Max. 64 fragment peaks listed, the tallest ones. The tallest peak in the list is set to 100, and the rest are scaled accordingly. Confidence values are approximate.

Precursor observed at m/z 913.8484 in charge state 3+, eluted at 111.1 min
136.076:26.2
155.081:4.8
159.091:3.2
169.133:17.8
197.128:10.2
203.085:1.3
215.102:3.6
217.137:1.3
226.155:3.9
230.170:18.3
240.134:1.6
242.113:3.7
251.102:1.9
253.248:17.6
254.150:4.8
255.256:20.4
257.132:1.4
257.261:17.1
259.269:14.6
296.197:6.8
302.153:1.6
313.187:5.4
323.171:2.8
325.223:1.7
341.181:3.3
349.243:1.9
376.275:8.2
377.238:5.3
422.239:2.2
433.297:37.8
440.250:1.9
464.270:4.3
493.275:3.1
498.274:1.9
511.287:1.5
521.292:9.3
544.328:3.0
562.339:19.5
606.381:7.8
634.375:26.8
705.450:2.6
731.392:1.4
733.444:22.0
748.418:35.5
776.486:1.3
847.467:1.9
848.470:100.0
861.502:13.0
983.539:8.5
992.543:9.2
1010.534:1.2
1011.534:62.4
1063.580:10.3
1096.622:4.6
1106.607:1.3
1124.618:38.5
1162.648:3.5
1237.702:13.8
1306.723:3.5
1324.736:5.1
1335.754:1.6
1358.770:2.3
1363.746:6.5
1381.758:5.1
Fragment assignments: immonium Y 136.076, GP internal 155.081, immonium W 159.091, PV-CO internal 169.133, PV internal 197.128, AM internal 203.085, VD internal 215.102, cleaved tag 230.170, SGP internal 242.113, GPV internal 254.150, PVV internal 296.197, VAM internal 302.153, SGPV internal 341.181, a1 349.243, y1 376.275, b1 377.238, y2 433.297, b2 464.270, PVVAM internal 498.274, b3 521.292, y3-H2O 544.328, y3 562.339, a4 606.381, b4 634.375, a5 705.450, y4-NH3 731.392, b5 733.444, y4 748.418, b6 848.470, y5 861.502, a7 983.539, y6 992.543, b7 1011.534, y7 1063.580, a8 1096.622, b8-H2O 1106.607, b8 1124.618, y8 1162.648, b9 1237.702, b10-H2O 1306.723, b10 1324.736, y10 1358.770, b11-H2O 1363.746, b11 1381.758
Ranked matches: {"[TMT6plex]-FSGLVDYIISGPVVAMIWEGK[TMT6plex]": 0.99}
Elemental formula: C124[13C]8H205N25[15N]2O33S
Theoretical neutral mass: 2738.5123 Da
Intensity explained: 85%
Bonds covered: 19 of 20

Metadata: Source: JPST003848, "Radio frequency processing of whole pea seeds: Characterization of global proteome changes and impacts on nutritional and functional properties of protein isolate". Species of origin: Lathyrus oleraceus subsp. oleraceus. Sample conditions: material: seed protein isolate. The digestion used trypsin. Source instrument: Q Exactive.